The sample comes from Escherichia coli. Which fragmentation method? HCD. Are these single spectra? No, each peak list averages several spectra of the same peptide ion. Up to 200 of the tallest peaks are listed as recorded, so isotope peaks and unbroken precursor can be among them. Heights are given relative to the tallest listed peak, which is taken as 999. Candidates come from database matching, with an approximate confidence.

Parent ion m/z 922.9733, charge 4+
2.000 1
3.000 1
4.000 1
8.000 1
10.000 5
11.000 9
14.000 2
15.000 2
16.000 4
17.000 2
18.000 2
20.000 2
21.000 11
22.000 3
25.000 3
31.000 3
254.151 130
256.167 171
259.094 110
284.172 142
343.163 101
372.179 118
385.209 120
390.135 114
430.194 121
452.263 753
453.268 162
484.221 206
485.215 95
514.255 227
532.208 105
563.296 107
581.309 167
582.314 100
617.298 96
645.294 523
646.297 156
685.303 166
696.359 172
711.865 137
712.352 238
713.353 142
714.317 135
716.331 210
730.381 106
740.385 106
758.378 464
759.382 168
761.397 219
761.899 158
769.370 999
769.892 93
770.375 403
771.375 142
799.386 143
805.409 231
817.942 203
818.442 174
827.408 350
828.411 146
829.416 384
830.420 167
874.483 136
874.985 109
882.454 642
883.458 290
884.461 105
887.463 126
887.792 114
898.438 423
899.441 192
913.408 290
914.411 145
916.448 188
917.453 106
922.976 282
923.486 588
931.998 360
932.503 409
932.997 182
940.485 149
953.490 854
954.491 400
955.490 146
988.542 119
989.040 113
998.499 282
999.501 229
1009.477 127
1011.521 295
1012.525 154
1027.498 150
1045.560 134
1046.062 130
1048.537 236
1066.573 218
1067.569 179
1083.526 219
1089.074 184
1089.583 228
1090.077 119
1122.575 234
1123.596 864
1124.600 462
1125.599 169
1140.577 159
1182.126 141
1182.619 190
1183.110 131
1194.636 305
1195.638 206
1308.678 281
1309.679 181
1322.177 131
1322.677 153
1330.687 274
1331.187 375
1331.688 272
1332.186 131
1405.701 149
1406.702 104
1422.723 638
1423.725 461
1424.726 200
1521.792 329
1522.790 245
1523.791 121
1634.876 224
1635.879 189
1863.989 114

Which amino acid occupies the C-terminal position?
Lysine (K).

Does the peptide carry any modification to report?
None to report.

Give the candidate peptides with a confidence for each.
{"AAIEEMLASLPAEWSNIDILVNNAGLALGMEPAHK": "99%"}

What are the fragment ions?
256.167 b(3)
259.094 EE internal
284.172 y(2)
343.163 NID internal
372.179 IEE internal
385.209 b(4)
390.135 EEM internal
430.194 SNID internal
452.263 y(4)
453.268 y(4) M+1
484.221 PAEW internal
485.215 PAEW internal M+1
514.255 b(5)
563.296 y(5)-H2O
581.309 y(5)
582.314 y(5) M+1
617.298 a(6)
645.294 b(6)
646.297 b(6) M+1
685.303 PAEWSN internal
711.865 y(14)++
712.352 y(6)
713.353 y(6) M+1
730.381 a(7)
758.378 b(7)
759.382 b(7) M+1
761.397 y(15)++
761.899 y(15)++ M+1
769.370 y(7)
770.375 y(7) M+1
771.375 y(7) M+2
817.942 y(16)++
818.442 y(16)++ M+1
829.416 b(8)
830.420 b(8) M+1
874.483 y(17)++
874.985 y(17)++ M+1
882.454 y(8)
883.458 y(8) M+1
884.461 y(8) M+2
887.463 y(25)+++
887.792 y(25)+++ M+1
898.438 b(9)-H2O
899.441 b(9)-H2O M+1
916.448 b(9)
917.453 b(9) M+1
922.976 precursor++++
931.998 y(18)++
932.503 y(18)++ M+1
932.997 y(18)++ M+2
953.490 y(9)
954.491 y(9) M+1
955.490 y(9) M+2
988.542 y(19)++
989.040 y(19)++ M+1
1011.521 b(10)-H2O
1012.525 b(10)-H2O M+1
1045.560 y(20)++
1046.062 y(20)++ M+1
1066.573 y(10)
1067.569 y(10) M+1
1089.074 y(21)++
1089.583 y(21)++ M+1
1090.077 y(21)++ M+2
1123.596 y(11)
1124.600 y(11) M+1
1125.599 y(11) M+2
1182.126 y(22)++
1182.619 y(22)++ M+1
1183.110 y(22)++ M+2
1194.636 y(12)
1195.638 y(12) M+1
1308.678 y(13)
1309.679 y(13) M+1
1322.177 y(25)-NH3++
1322.677 y(25)-NH3++ M+1
1330.687 y(25)++
1331.187 y(25)++ M+1
1331.688 y(25)++ M+2
1332.186 y(25)++ M+3
1405.701 y(14)-NH3
1406.702 y(14)-NH3 M+1
1422.723 y(14)
1423.725 y(14) M+1
1424.726 y(14) M+2
1521.792 y(15)
1522.790 y(15) M+1
1523.791 y(15) M+2
1634.876 y(16)
1635.879 y(16) M+1

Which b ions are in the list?
b3, b4, b5, b6, b7, b8 and b9.